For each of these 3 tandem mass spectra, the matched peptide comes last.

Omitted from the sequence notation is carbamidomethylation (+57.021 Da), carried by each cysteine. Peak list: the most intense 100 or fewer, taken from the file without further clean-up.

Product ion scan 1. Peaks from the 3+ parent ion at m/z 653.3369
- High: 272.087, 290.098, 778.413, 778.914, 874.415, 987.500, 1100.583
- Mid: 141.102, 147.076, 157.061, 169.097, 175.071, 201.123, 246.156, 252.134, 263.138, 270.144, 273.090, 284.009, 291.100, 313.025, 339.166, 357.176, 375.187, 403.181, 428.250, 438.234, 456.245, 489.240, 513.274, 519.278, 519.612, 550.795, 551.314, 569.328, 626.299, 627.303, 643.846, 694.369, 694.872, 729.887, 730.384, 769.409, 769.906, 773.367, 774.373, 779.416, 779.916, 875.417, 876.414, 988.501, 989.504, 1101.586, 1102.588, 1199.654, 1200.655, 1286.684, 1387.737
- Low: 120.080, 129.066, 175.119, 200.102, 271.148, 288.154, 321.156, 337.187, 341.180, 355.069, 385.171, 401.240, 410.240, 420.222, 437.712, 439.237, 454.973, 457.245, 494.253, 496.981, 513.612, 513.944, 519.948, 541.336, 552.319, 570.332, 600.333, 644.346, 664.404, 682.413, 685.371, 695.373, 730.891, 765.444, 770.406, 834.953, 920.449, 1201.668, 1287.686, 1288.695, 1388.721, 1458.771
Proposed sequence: SSDLPATSVIITFHNEAR
Est. probability: 99%
Alternatives: none found
Molecular formula: C85H136N24O29
Error: -0.8 ppm
Annotated peaks:
120.08 → imm. F
141.10 → internal PA-CO
147.08 → a2
157.06 → b2-H2O
169.10 → internal PA
175.07 → b2
175.12 → y1
246.16 → y2
252.13 → internal PAT-H2O
270.14 → internal PAT
271.15 → internal PAT iso1
272.09 → b3-H2O
273.09 → b3-H2O iso1
288.15 → internal TSV
290.10 → b3
291.10 → b3 iso1
357.18 → internal PATS
375.19 → a4
385.17 → b4-H2O
401.24 → internal TSVI
403.18 → b4
437.71 → y7++
456.25 → internal PATSV
457.25 → internal PATSV iso1
489.24 → y4
494.25 → y8++
550.80 → y9++
569.33 → internal PATSVI
570.33 → internal PATSVI iso1
600.33 → y10++
626.30 → y5
627.30 → y5 iso1
643.85 → y11++
644.35 → y11++ iso1
694.37 → y12++
694.87 → y12++ iso1
695.37 → y12++ iso2
729.89 → y13++
730.38 → y13++ iso1
730.89 → y13++ iso2
769.41 → y14-H2O++
769.91 → y14-H2O++ iso1
770.41 → y14-H2O++ iso2
773.37 → y6
774.37 → y6 iso1
778.41 → y14++
778.91 → y14++ iso1
779.42 → y14++ iso2
779.92 → y14++ iso3
834.95 → y15++
874.42 → y7
875.42 → y7 iso1
876.41 → y7 iso2
987.50 → y8
988.50 → y8 iso1
989.50 → y8 iso2
1100.58 → y9
1101.59 → y9 iso1
1102.59 → y9 iso2
1199.65 → y10
1200.66 → y10 iso1
1201.67 → y10 iso2
1286.68 → y11
1287.69 → y11 iso1
1288.70 → y11 iso2
1387.74 → y12
1458.77 → y13

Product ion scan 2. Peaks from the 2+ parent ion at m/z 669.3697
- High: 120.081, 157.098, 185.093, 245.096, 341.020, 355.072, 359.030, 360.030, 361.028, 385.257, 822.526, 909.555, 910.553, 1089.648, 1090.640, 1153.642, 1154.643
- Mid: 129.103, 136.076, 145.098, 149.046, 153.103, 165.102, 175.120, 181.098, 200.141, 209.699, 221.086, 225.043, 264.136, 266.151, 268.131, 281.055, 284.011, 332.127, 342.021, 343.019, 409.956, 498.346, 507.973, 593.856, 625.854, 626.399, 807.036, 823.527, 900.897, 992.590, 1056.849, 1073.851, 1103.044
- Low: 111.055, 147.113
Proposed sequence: SPPM(ox)SPVQLPLR
Est. probability: 99%
Alternatives: none found
Molecular formula: C59H100N16O17S
Error: +5.6 ppm
Annotated peaks:
157.10 → a2
175.12 → y1
185.09 → b2
245.10 → internal PM(ox)
264.14 → b3-H2O
332.13 → internal PM(ox)S
385.26 → y3
498.35 → y4
593.86 → y11-CH4SO++
625.85 → y11++
626.40 → y5
822.53 → y7
823.53 → y7 iso1
909.56 → y8
910.55 → y8 iso1
992.59 → y9-CH4SO
1089.65 → y10-CH4SO
1153.64 → y10
1154.64 → y10 iso1

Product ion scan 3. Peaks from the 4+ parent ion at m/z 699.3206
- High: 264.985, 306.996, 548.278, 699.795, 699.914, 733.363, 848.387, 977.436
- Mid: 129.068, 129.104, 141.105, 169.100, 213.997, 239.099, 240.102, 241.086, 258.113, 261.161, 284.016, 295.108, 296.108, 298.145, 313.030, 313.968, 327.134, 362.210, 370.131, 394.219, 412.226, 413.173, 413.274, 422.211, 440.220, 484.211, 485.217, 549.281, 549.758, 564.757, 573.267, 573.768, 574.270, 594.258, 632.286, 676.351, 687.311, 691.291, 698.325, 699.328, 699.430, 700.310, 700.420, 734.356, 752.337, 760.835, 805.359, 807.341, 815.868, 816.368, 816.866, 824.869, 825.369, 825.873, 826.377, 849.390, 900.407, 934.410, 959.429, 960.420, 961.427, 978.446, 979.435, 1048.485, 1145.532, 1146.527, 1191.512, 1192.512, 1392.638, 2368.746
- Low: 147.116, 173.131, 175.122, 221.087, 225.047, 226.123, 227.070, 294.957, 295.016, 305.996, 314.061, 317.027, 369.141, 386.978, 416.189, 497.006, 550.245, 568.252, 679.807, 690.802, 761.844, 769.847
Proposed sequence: VFEKEQSICAAEEQPAEDGQGETNK
Est. probability: 90%
Alternatives: none found
Molecular formula: C115H180N32O47S
Error: +4.8 ppm
Annotated peaks:
129.10 → y1-H2O
147.12 → y1
261.16 → y2
298.15 → internal PAE
362.21 → y3
413.17 → internal PAED
416.19 → y8-NH3++
484.21 → internal EEQP
485.22 → internal EEQP iso1
548.28 → y5
549.28 → y5 iso1
564.76 → y11-NH3++
573.27 → y11++
573.77 → y11++ iso1
574.27 → y11++ iso2
699.33 → precursor++++
733.36 → y7
848.39 → y8
849.39 → y8 iso1
959.43 → y9-H2O
977.44 → y9
978.45 → y9 iso1
1145.53 → y11
1146.53 → y11 iso1

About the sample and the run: The analysed material came from Homo sapiens. How were the ions fragmented? By HCD.